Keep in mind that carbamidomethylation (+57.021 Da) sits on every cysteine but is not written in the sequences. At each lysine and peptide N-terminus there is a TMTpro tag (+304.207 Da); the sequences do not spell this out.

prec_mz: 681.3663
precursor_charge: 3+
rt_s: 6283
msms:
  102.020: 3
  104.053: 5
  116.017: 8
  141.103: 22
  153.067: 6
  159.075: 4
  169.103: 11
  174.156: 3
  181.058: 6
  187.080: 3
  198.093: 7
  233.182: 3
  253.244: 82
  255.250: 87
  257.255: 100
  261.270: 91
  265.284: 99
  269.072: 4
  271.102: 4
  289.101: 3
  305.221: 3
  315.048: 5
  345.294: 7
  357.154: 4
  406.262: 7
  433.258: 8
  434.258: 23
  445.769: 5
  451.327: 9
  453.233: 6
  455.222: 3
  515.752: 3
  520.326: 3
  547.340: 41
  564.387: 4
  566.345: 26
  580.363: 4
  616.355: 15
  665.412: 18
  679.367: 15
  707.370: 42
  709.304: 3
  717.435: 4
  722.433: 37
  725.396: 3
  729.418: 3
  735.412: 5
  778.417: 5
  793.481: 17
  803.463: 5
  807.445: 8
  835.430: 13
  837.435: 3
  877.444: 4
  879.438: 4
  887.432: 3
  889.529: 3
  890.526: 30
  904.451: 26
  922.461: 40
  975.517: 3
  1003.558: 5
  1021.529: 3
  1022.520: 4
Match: ELCQSVMPAGVDK
Estimated probability: 99%
Modified residues: only the fixed ones; Monoisotopic mass: 2041.0833 Da; Cleavages seen: 11 of 12; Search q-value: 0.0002; Observed mass: 2041.077 Da; Stretches of unproven order: D12-K13
Annotated peaks: b_3 at 707.370, b_2 at 547.340, b_5 at 922.461, y_4 at 722.433, y_6 at 890.526, y_2 at 566.345, b_5-H2O at 904.451, b_1 at 434.258, y_3 at 665.412, y_5 at 793.481, a_3 at 679.367, b_4 at 835.430, a_1 at 406.262, y_6 2+ at 445.769, Imm-M at 104.053, y_7-H2O at 1003.558, b_6 at 1021.529

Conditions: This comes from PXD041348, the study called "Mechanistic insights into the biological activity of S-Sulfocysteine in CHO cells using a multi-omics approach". Material from Cricetulus griseus was analysed. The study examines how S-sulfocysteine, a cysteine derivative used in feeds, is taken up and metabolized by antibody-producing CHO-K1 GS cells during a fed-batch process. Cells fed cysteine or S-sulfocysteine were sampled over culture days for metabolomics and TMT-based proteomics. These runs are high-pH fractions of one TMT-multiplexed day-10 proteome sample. Recorded for this sample: run type: fraction series; strain: CHO-K1 GS; material: cells; extract: tryptic peptides, high pH reversed-phase fraction; fraction: fraction 2. Enzyme: trypsin. Mass spectrometer used: timsTOF Pro.